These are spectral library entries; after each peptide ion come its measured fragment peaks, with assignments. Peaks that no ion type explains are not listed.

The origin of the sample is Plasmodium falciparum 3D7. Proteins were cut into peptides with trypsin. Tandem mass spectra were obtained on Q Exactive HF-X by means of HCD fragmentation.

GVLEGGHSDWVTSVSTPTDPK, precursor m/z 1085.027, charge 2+
226.156, int 13 (y2-H2O)
244.166, int 100 (y2)
270.182, int 3 (b3)
296.125, int 2 (int. PTD-H2O)
314.135, int 7 (int. PTD)
415.181, int 2 (int. TPTD)
539.285, int 2 (y5-H2O)
557.295, int 27 (y5)
622.331, int 5 (a7)
650.326, int 9 (b7)
658.347, int 5 (y6)
659.341, int 2 (y12^2+)
737.357, int 6 (b8)
745.376, int 11 (y7)
828.901, int 3 (y15^2+)
844.437, int 3 (y8)
852.386, int 9 (b9)
931.473, int 4 (y9)
950.448, int 2 (y18^2+)
1032.522, int 9 (y10)
1038.467, int 7 (b10)
1131.591, int 5 (y11)
1137.534, int 12 (b11)
1220.580, int 3 (b12-H2O)
1238.583, int 4 (b12)
1307.604, int 2 (b13-H2O)
1317.672, int 4 (y12)
1325.606, int 3 (b13)
1406.668, int 6 (b14-H2O)
1424.681, int 6 (b14)
1432.703, int 3 (y13)
1511.726, int 3 (b15)
1519.735, int 7 (y14)
1594.757, int 5 (b16-H2O)
1612.767, int 5 (b16)
1770.824, int 3 (y17)
1907.892, int 3 (b19-H2O)
1925.906, int 24 (b19)
How sure: firm

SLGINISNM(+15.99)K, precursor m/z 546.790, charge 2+
84.082, int 22 (imm. K-NH3)
86.097, int 54 (imm. L/I)
87.056, int 6 (imm. N)
129.103, int 60 (y1-H2O)
173.129, int 100 (a2)
200.139, int 7 (int. IN-CO)
201.124, int 32 (b2)
228.134, int 6 (int. IN)
258.146, int 28 (b3)
285.156, int 6 (int. GIN)
408.190, int 4 (y3)
431.224, int 6 (y4-CH4SO)
495.223, int 19 (y4)
544.308, int 4 (y5-CH4SO)
608.307, int 8 (y5)
658.353, int 12 (y6-CH4SO)
705.328, int 3 (y6-NH3)
722.353, int 19 (y6)
828.459, int 15 (y8-CH4SO)
835.437, int 4 (y7)
892.457, int 16 (y8)
How sure: firm

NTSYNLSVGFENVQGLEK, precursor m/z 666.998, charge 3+
147.113, int 78 (y1)
188.103, int 38 (a2)
216.098, int 62 (b2)
258.145, int 42 (y2-H2O)
315.167, int 15 (int. NLS)
365.144, int 18 (int. SYN)
446.262, int 100 (y4)
448.181, int 24 (b4-H2O)
556.308, int 18 (y5-H2O)
557.295, int 48 (y5-NH3)
574.325, int 64 (y5)
580.239, int 17 (b5)
673.393, int 39 (y6)
676.294, int 17 (b6-NH3)
693.318, int 21 (b6)
763.330, int 27 (b7-NH3)
787.431, int 93 (y7)
861.415, int 27 (b8-H2O)
862.403, int 14 (b8-NH3)
892.441, int 14 (y16^2+)
899.453, int 17 (y8-NH3)
916.473, int 69 (y8)
1063.527, int 32 (y9)
1103.543, int 20 (y10-NH3)
1120.568, int 82 (y10)
1219.631, int 22 (y11)
How sure: firm